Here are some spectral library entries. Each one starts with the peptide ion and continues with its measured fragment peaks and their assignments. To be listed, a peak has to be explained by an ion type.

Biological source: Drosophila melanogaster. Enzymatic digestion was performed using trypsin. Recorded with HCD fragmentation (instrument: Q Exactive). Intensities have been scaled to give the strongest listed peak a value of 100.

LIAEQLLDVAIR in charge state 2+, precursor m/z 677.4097
{"mz": 101.071, "int": 11} "imm(Q)";{"mz": 102.055, "int": 16} "imm(E)";{"mz": 157.133, "int": 6} "int IA-CO";{"mz": 173.092, "int": 15} "int AE-CO";{"mz": 175.119, "int": 28} "y(1)+";{"mz": 185.128, "int": 24} "int IA";{"mz": 199.180, "int": 100} "a(2)+";{"mz": 201.087, "int": 17} "int AE"
{"mz": 201.123, "int": 14} "int LD-CO";{"mz": 227.175, "int": 82} "b(2)+";{"mz": 229.117, "int": 7} "int LD";{"mz": 242.150, "int": 5} "int QL";{"mz": 258.107, "int": 7} "int EQ";{"mz": 284.196, "int": 5} "int VAI";{"mz": 288.202, "int": 6} "y(2)+";{"mz": 298.212, "int": 16} "b(3)+"
{"mz": 329.146, "int": 15} "int AEQ";{"mz": 359.240, "int": 13} "y(3)+";{"mz": 399.261, "int": 24} "a(4)+";{"mz": 427.255, "int": 5} "b(4)+";{"mz": 442.228, "int": 8} "int IAEQ";{"mz": 455.279, "int": 6} "y(8)-H2O++";{"mz": 458.309, "int": 33} "y(4)+";{"mz": 555.309, "int": 5} "b(5)+"
{"mz": 573.335, "int": 26} "y(5)+";{"mz": 686.420, "int": 31} "y(6)+";{"mz": 799.504, "int": 27} "y(7)+";{"mz": 910.538, "int": 8} "y(8)-NH3+";{"mz": 1056.604, "int": 22} "y(9)+";{"mz": 1127.643, "int": 63} "y(10)+"
Confidence: firm